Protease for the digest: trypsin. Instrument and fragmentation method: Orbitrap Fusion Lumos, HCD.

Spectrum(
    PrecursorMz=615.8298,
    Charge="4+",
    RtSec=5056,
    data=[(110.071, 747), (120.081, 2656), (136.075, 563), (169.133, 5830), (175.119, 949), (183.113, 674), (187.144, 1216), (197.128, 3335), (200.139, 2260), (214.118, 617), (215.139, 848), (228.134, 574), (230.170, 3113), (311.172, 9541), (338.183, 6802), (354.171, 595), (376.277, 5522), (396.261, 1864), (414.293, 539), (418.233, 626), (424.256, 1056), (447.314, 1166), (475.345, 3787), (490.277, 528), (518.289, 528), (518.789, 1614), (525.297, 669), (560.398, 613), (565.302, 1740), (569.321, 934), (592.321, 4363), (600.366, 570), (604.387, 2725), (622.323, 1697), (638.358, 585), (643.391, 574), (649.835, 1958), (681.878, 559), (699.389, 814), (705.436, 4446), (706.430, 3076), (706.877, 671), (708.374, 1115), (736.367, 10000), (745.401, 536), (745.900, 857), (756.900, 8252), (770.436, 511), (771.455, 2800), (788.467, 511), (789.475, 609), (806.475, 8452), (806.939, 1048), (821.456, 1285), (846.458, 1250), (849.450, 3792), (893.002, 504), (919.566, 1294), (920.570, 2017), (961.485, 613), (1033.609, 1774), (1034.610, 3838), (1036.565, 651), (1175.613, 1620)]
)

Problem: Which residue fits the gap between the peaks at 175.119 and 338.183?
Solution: The gap comes to 163.064. The residue that fits is tyrosine (Y), residue mass 163.063.

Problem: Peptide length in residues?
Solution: The peptide has 17 residues.

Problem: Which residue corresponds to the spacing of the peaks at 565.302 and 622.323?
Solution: Taking the difference yields 57.021, in agreement with glycine (G), residue mass 57.021.

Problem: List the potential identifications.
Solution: (tmt)-MGFGNLVTLDFPK(tmt)EDYR
Conf.: near certain
Alternative assignments: none in contention

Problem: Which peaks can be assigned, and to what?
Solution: b5 (736.37) | y10++ (756.90) | y2 (338.18) | y7++ (592.32) | b6 (849.45) | cleaved tag (230.17) | immonium F (120.08) | y8++ (649.84) | b3 (565.30) | b4 (622.32) | y6++ (518.79) | a6 (821.46) | a5 (708.37) | y1 (175.12) | internal PK(tmt)ED (699.39) | y6 (1036.57) | b2 (418.23) | immonium Y (136.08)

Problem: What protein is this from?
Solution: Serine/threonine-protein kinase TAO3 (TAOK3, Q9H2K8), residues 882 to 898.